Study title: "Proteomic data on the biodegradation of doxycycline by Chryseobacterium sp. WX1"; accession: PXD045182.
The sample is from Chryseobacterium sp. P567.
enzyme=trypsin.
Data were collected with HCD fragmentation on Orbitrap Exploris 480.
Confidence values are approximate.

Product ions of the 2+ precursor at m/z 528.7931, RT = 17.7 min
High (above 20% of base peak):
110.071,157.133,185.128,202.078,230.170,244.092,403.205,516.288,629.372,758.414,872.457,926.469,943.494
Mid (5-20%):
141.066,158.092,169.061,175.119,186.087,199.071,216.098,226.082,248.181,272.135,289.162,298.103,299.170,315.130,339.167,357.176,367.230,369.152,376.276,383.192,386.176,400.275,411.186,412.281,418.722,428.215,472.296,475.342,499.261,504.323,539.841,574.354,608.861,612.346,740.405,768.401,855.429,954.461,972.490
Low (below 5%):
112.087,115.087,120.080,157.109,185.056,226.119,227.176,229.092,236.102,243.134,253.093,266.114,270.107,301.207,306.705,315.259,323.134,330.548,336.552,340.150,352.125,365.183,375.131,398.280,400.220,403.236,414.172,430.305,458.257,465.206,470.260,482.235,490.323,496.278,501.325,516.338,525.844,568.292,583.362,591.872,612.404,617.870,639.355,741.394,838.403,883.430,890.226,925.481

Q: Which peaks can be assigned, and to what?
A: y1 = 175.12 | y2 = 289.16 | y3 = 403.21 | y4 = 516.29 | y5 = 629.37 | y6 = 758.41 | y7 = 872.46 | y8 = 943.49 | b2 = 185.13 | b3 = 299.17 | b4 = 428.22 | y1-H2O = 157.11 | y1-NH3 = 158.09 | y2-NH3 = 272.14 | y3-NH3 = 386.18 | y4-NH3 = 499.26 | y5-NH3 = 612.35 | y6-H2O = 740.41 | y6-NH3 = 741.39 | y7-NH3 = 855.43 | y8-H2O = 925.48 | y8-NH3 = 926.47 | b4-NH3 = 411.19 | a2 = 157.13 | a4 = 400.22 | int(AN) = 186.09 | int(NE-CO) = 216.10 | int(NE-H2O) = 226.08 | int(LL) = 227.18 | int(NN) = 229.09 | int(EL) = 243.13 | int(NE) = 244.09 | int(ANE) = 315.13 | int(NEL-H2O) = 339.17 | int(NEL) = 357.18 | int(NELL) = 470.26 | imm. R-NH3 = 112.09

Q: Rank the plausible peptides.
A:
#1 IANELLNNR (99%)

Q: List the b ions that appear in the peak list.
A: b2, b3 and b4.

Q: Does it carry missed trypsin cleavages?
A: No missed sites.

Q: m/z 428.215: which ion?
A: m/z 428.215 represents b4, namely the first 4 residues (IANE), charge 1+.

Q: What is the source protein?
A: MarR family transcriptional regulator (AOB46_11060, A0A0N0ZWX0, Chryseobacterium indologenes), residues 141 to 149; it is shared, with other genes numbering 2.